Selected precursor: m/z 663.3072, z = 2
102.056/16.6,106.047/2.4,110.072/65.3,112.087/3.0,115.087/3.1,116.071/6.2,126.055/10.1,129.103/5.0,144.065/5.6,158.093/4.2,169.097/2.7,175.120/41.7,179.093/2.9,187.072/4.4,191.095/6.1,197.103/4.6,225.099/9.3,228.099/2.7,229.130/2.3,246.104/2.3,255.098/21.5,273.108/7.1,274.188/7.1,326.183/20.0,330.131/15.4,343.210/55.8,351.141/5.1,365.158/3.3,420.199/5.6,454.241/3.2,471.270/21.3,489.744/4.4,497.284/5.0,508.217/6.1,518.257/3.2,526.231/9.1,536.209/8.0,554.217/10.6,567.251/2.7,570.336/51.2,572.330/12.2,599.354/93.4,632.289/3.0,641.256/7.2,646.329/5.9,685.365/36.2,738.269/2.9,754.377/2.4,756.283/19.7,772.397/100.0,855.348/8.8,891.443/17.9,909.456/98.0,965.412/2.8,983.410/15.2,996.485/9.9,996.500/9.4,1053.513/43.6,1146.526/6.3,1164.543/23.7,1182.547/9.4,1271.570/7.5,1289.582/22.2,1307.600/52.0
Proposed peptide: [+42.0106]-TEGSHSDVQPAR (prob. 99%)
Modifications: acetylation on the N-terminus; Chemical formula: C53H84N18O22; Calculated mass: 1324.6008 Da; Cleavages seen: 10 of 11; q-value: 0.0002; Measured neutral mass: 1324.600 Da; Order not fixed by the main ion series: P10-A11
Annotation: y1 (175.12) | y3 (343.21) | y4 (471.27) | y5 (570.34) | y6 (685.37) | y7 (772.40) | y8 (909.46) | y9 (996.49) | y10 (1053.51) | y11 (1182.55) | b1 (144.07) | b2 (273.11) | b3 (330.13) | b5 (554.22) | b6 (641.26) | b7 (756.28) | b8 (855.35) | b9 (983.41) | y1-NH3 (158.09) | y2-NH3 (229.13) | y3-NH3 (326.18) | y4-NH3 (454.24) | y7-H2O (754.38) | y8-H2O (891.44) | y9-H2O^2 (489.74) | y10-H2O^2 (518.26) | y11-H2O (1164.54) | b2-H2O (255.10) | b5-H2O (536.21) | b7-H2O (738.27) | b9-H2O (965.41) | b11-H2O^2 (567.25) | a1 (116.07) | a5 (526.23) | internal PA (169.10) | internal EG (187.07) | internal SH-CO (197.10) | internal SH (225.10) | imm. E (102.06) | imm. H (110.07) | imm. R-NH3 (112.09)

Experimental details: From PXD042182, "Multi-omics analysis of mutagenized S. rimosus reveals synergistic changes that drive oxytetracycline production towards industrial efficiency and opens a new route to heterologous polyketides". The sample was obtained from Streptomyces rimosus subsp. rimosus. Sample details: material: cells. Enzymatic digestion was performed using trypsin. Instrument used: Q Exactive HF. The software merged each recognised isotope cluster into one peak at charge 1.